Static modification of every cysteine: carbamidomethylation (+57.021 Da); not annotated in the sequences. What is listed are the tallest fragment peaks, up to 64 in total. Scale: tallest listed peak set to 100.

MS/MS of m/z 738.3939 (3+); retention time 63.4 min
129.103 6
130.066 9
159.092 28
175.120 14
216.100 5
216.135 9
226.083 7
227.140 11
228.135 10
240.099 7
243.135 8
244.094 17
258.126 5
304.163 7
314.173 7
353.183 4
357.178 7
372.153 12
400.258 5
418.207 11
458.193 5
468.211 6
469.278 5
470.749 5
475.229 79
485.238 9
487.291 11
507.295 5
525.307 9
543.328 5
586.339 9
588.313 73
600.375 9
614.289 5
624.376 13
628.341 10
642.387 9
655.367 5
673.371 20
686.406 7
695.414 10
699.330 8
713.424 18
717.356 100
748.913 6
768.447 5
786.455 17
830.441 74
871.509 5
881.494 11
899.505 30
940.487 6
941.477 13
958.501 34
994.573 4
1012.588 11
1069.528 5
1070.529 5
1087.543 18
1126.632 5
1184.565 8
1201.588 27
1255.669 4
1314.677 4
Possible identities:
1) (ac)-AISKTVAWLNEQLELGNER | 0.99
Molecular formula: C97H157N27O32 | Monoisotopic mass: 2212.1488 Da | Matched intensity: 84% | Backbone bonds with an ion: 15 of 18 | From protein: Dual specificity protein phosphatase 6 (DUSP6, Q16828) | Taxon: Homo sapiens | Residues the ladder does not order: A1-I2, K4-V6
Peak assignments:
* 159.092 = imm. W
* 175.120 = y1
* 216.100 = int. NE-28
* 216.135 = int. SK
* 226.083 = int. NE-18
* 227.140 = b2
* 228.135 = int. LN
* 243.135 = int. LE
* 244.094 = int. NE
* 258.126 = int. AW
* 304.163 = y2
* 314.173 = b3
* 357.178 = int. LNE
* 372.153 = int. NEQ
* 400.258 = int. KTVA
* 418.207 = y3
* 470.749 = y8-18^2+
* 475.229 = y4
* 485.238 = int. LNEQ
* 525.307 = b5-18
* 588.313 = y5
* 624.376 = b6-18
* 628.341 = b11^2+
* 642.387 = b6
* 695.414 = b7-18
* 713.424 = b7
* 717.356 = y6
* 748.913 = b13^2+
* 830.441 = y7
* 871.509 = a8
* 881.494 = b8-18
* 899.505 = b8
* 940.487 = y8-18
* 941.477 = y8-17
* 958.501 = y8
* 994.573 = b9-18
* 1012.588 = b9
* 1069.528 = y9-18
* 1070.529 = y9-18 M+1
* 1087.543 = y9
* 1126.632 = b10
* 1184.565 = y10-17
* 1201.588 = y10
* 1255.669 = b11
* 1314.677 = y11

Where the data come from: The specimen is from Homo sapiens. Peptide fragmentation: HCD.